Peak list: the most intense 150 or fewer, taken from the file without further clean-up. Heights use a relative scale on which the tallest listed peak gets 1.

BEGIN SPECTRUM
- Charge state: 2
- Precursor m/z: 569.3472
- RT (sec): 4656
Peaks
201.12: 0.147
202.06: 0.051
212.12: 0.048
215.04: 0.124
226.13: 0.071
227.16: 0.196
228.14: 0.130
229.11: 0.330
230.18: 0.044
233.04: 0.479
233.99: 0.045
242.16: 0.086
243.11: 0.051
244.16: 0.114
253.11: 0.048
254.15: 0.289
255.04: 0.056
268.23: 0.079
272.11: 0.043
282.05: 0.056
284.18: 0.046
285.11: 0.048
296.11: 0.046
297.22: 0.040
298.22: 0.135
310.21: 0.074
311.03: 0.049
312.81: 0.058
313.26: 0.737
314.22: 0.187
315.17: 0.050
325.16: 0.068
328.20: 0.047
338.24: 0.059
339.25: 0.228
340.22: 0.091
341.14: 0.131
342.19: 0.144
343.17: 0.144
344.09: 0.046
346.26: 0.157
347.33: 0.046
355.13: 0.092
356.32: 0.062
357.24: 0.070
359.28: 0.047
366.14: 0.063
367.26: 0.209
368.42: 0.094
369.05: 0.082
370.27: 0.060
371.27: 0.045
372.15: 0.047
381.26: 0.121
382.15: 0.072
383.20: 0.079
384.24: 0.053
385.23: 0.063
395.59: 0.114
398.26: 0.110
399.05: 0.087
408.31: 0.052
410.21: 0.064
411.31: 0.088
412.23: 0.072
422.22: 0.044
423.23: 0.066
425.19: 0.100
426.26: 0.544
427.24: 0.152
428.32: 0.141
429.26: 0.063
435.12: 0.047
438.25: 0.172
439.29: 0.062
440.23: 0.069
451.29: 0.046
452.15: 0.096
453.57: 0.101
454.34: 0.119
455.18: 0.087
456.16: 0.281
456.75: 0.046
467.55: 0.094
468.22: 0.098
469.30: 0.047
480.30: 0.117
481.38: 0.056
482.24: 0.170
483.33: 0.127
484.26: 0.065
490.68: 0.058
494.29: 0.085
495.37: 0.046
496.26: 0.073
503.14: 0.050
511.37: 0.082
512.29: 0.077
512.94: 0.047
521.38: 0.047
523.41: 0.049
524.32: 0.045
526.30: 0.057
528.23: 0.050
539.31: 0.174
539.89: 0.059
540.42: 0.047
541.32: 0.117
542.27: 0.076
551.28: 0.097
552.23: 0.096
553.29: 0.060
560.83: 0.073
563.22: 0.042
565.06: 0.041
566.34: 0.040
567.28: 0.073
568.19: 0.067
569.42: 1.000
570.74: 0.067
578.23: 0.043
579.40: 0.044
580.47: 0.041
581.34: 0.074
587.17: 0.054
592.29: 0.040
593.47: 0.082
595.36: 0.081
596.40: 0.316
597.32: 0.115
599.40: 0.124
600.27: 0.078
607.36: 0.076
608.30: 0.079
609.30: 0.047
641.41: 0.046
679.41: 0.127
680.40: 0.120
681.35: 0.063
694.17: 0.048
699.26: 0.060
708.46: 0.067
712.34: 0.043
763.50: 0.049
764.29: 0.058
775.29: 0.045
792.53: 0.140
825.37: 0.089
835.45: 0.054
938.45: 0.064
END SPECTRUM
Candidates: {"IAQIIGPVLDV": "98%"}
Molecular formula: C53H92N12O15
Precursor error: -0.6 ppm
Protein match: ATP synthase subunit beta, chloroplastic (atpB, P19366)
Protein positions: 23-33
Termini: one end was not made by the enzyme
Order taken from the database: I1-Q3, P7-V8, D10-V11
Peak labels:
y2 233.04
y3 346.26
y6 599.40
b3 313.26
b4 426.26
b5 539.31
b6 596.40
b8 792.53
y3-H2O 328.20
y6-H2O 581.34
b3-NH3 296.11
b4-H2O 408.31
b5-H2O 521.38
b6-NH3 579.40
a4 398.26
b6+i 597.32

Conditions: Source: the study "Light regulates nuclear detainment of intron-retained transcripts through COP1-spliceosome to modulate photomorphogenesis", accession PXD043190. Material from Arabidopsis thaliana was analysed. Sample details: genotype: DCS5 overexpression (YFP tag); treatment: immunoprecipitation bait DCS5 (YFP tag). Protein cleavage by trypsin. Spectra from Orbitrap Fusion, fragmentation method HCD. MS2 resolution: low (0.5 m/z tolerance).